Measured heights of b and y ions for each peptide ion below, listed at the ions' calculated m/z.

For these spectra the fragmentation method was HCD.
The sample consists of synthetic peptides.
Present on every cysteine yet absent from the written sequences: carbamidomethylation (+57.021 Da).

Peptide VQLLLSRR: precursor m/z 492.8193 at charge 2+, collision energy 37
<pre>
[175.119, 64] [y1]
[228.134, 100] [b2]
[266.172, 2] [y4(2+)]
[322.714, 7] [y5(2+)]
[331.220, 3] [y2]
[341.218, 31] [b3]
[379.256, 20] [y6(2+)]
[418.252, 9] [y3]
[443.285, 44] [y7(2+)]
[454.302, 5] [b4]
[531.336, 17] [y4]
[567.386, 1] [b5]
[644.420, 23] [y5]
[757.504, 27] [y6]
[810.520, 9] [b7]
[885.563, 4] [y7]
</pre>

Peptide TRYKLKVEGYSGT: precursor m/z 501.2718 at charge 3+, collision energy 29
<pre>
[120.066, 78] [y1]
[177.087, 31] [y2]
[258.156, 4] [b2]
[264.119, 2] [y3]
[331.703, 2] [b5(2+)]
[395.750, 24] [b6(2+)]
[445.285, 13] [b7(2+)]
[509.806, 11] [b8(2+)]
[538.317, 13] [b9(2+)]
[549.314, 11] [b4]
[619.848, 84] [b10(2+)]
[662.398, 16] [b5]
[663.364, 89] [b11(2+)]
[691.875, 100] [b12(2+)]
[700.880, 13] [y12(2+)]
[790.493, 7] [b6]
</pre>

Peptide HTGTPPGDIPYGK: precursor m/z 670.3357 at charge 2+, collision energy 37
<pre>
[147.113, 10] [y1]
[204.134, 53] [y2]
[239.114, 49] [b2]
[296.135, 4] [b3]
[367.198, 14] [y3]
[382.172, 2] [b8(2+)]
[397.183, 20] [b4]
[423.721, 2] [y8(2+)]
[438.714, 1] [b9(2+)]
[464.250, 100] [y4]
[472.248, 5] [y9(2+)]
[494.236, 2] [b5]
[577.334, 19] [y5]
[648.310, 1] [b7]
[692.361, 2] [y6]
[749.383, 3] [y7]
[763.337, 29] [b8]
[846.436, 13] [y8]
[876.421, 16] [b9]
[943.488, 49] [y9]
[1101.557, 6] [y11]
[1202.605, 3] [y12]
</pre>

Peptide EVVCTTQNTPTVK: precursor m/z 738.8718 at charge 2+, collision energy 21
<pre>
[147.113, 20] [y1]
[229.118, 44] [b2]
[246.181, 4] [y2]
[328.187, 26] [b3]
[347.229, 3] [y3]
[444.282, 71] [y4]
[488.217, 13] [b4]
[545.329, 17] [y5]
[575.282, 56] [y10(2+)]
[589.265, 7] [b5]
[624.816, 100] [y11(2+)]
[659.372, 20] [y6]
[674.350, 3] [y12(2+)]
[690.313, 4] [b6]
[787.431, 19] [y7]
[818.371, 4] [b7]
[888.479, 31] [y8]
[932.414, 4] [b8]
[989.526, 39] [y9]
[1033.462, 18] [b9]
[1149.557, 50] [y10]
[1231.562, 1] [b11]
[1248.625, 14] [y11]
[1330.631, 4] [b12]
</pre>

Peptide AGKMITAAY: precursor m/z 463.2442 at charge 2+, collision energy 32
<pre>
[129.066, 1] [b2]
[182.081, 100] [y1]
[253.118, 26] [y2]
[257.161, 6] [b3]
[337.189, 1] [b7(2+)]
[388.201, 10] [b4]
[501.285, 13] [b5]
[602.333, 9] [b6]
[673.370, 25] [b7]
[744.407, 10] [b8]
</pre>

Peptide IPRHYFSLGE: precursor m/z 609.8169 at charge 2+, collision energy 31
<pre>
[148.060, 20] [y1]
[205.082, 49] [y2]
[211.144, 10] [b2]
[318.166, 15] [y3]
[334.187, 12] [b5(2+)]
[367.245, 8] [b3]
[405.198, 11] [y4]
[407.722, 30] [b6(2+)]
[451.238, 100] [b7(2+)]
[504.304, 17] [b4]
[507.780, 29] [b8(2+)]
[536.290, 37] [b9(2+)]
[552.266, 3] [y5]
[553.275, 53] [y9(2+)]
[667.367, 23] [b5]
[814.436, 28] [b6]
[901.468, 38] [b7]
[1014.552, 15] [b8]
[1071.573, 8] [b9]
[1105.542, 23] [y9]
</pre>

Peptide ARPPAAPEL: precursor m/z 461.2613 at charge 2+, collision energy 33
<pre>
[132.102, 15] [y1]
[228.146, 11] [b2]
[261.145, 3] [y2]
[282.666, 4] [b6(2+)]
[331.193, 8] [b7(2+)]
[358.197, 23] [y3]
[395.714, 2] [b8(2+)]
[429.234, 1] [y4]
[493.288, 16] [b5]
[564.325, 100] [b6]
[694.377, 4] [y7]
[790.421, 24] [b8]
</pre>

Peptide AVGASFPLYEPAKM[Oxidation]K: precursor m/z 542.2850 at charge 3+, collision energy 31
<pre>
[147.113, 2] [y1]
[171.113, 41] [b2]
[228.134, 16] [b3]
[294.148, 6] [y2]
[295.670, 2] [y5(2+)]
[422.243, 2] [y3]
[441.723, 2] [y7(2+)]
[498.265, 5] [y8(2+)]
[546.792, 100] [y9(2+)]
[590.333, 37] [y5]
[620.326, 22] [y10(2+)]
[663.842, 14] [y11(2+)]
[699.360, 5] [y12(2+)]
[719.376, 15] [y6]
[727.871, 64] [y13(2+)]
[882.439, 26] [y7]
[995.523, 10] [y8]
[1092.576, 70] [y9]
</pre>